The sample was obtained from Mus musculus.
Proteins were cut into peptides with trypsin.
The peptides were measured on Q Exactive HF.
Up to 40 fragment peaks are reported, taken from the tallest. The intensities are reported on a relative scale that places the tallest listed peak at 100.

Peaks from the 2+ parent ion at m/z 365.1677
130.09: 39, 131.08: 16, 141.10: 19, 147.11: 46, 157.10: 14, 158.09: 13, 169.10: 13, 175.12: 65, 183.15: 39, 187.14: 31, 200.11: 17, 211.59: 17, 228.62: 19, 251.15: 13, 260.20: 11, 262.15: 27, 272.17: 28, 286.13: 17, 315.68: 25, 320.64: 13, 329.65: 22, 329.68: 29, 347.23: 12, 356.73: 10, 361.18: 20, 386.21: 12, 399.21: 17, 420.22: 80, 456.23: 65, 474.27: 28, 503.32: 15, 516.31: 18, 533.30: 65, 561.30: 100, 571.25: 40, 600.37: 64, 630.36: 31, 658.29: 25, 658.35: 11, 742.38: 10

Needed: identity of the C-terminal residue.
Arginine (R)

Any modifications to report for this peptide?
No, there is none to report.

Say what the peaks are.
456.23 y4 | 175.12 y1 | 571.25 y5 | 262.15 y2 | 658.29 y6 | 329.65 y6^2 | 228.62 y4^2 | 399.21 y3 | 286.13 y5^2 | 131.08 a2 | 320.64 y6-18^2 | 158.09 y1-17

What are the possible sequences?
* ASDGHSR [very high]
Apparently also in the isolation window: APSLADR [z=2] - 169.10 b2 | 361.18 y3 | 474.27 y4 | 561.30 y5 | 658.35 y6